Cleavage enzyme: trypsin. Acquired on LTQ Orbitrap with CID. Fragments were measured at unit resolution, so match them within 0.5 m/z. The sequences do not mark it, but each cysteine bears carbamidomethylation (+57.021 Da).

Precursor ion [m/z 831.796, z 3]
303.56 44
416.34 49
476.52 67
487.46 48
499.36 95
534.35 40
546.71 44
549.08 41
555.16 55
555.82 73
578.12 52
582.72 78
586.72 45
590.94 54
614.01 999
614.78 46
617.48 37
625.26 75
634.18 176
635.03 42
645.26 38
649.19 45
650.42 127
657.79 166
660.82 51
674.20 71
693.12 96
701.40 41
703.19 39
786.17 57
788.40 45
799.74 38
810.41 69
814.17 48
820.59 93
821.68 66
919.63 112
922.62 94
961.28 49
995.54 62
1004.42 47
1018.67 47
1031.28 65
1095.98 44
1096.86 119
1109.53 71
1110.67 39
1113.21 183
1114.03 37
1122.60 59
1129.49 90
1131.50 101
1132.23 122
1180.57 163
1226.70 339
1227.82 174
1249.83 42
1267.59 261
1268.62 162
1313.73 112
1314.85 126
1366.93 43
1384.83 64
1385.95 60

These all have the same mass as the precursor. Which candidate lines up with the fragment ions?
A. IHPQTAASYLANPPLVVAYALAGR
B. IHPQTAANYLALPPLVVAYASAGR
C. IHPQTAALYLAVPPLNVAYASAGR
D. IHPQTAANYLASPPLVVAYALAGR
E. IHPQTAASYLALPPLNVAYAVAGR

Pick D, IHPQTAANYLASPPLVVAYALAGR.

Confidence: high
Fragment ions: 614.01 y12^2, 1226.70 y12, 1267.59 b12, 1113.21 y22-H2O^2, 634.18 b12^2, 1227.82 y12 13C, 657.79 y13^2, 1180.57 b11, 1268.62 b12 13C, 650.42 y6, 1313.73 y13, 919.63 y9, 1131.50 b22^2, 693.12 y14^2, 922.62 b18^2, 820.59 y8, 1129.49 y11, 1109.53 b10, 1384.83 y14, 1385.95 y14 13C, 590.94 b11^2, 416.34 y4, 1095.98 b21^2, 701.40 b7-H2O, 1110.67 b10 13C